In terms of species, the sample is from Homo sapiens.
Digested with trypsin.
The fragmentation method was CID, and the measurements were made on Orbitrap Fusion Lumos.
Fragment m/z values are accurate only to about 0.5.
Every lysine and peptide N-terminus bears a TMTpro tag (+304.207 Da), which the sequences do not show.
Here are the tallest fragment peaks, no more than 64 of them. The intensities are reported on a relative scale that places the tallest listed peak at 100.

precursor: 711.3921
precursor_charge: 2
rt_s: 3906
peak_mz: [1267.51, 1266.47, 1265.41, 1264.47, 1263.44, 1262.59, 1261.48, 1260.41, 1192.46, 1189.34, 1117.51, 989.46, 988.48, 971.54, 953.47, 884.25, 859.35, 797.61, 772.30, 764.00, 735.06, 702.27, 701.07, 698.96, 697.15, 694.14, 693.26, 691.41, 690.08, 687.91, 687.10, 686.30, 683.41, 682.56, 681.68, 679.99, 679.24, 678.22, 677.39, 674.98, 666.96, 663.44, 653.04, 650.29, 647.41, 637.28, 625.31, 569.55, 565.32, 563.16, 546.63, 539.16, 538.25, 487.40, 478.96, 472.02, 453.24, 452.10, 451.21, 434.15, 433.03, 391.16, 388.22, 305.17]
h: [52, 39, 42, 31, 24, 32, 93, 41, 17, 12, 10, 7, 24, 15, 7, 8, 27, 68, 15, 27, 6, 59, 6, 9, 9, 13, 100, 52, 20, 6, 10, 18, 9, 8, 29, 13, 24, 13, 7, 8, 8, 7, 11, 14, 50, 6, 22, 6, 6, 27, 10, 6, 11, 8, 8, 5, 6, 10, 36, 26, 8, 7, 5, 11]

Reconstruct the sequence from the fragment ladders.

A precursor at m/z 711.3921 with charge 2+ means a neutral mass of 1420.770 Da.

The y-ion series, read from the C-terminus, with a start of 19.018 (water plus a proton):
y1 451.21: +432.19 = K(+304.21)
y2 538.25: +87.04 = S
y3 625.31: +87.06 = S
y4 772.30: +146.99 = F
y5 859.35: +87.05 = S
y6 988.48: +129.13 = E
Difference between MH+ and the last y ion: 433.30 = E with the terminal +304.21

Stepping through the b ions from the N-terminus, beginning from a proton (1.007):
b1 434.15: +433.14 = E with the terminal +304.21
b2 563.16: +129.01 = E
b3 650.29: +87.13 = S
b(n) 884.25: +233.96 = a gap (residues unknown)
Beyond the last b ion, up to the whole peptide (MH+, less water): 519.52 = tentatively K(+304.21) + S, order unknown

Record: peptide EESFSSK, matched; mass 1420.770 Da, calculated.

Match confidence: 99%
Identified fragments:
b1: 434.15
y1: 451.21
y1 isotope: 452.10
y2: 538.25
b2: 563.16
y3: 625.31
b3: 650.29
p-H2O++: 702.27
y4: 772.30
y5: 859.35
b5: 884.25
b6-H2O: 953.47
y6: 988.48
y6 isotope: 989.46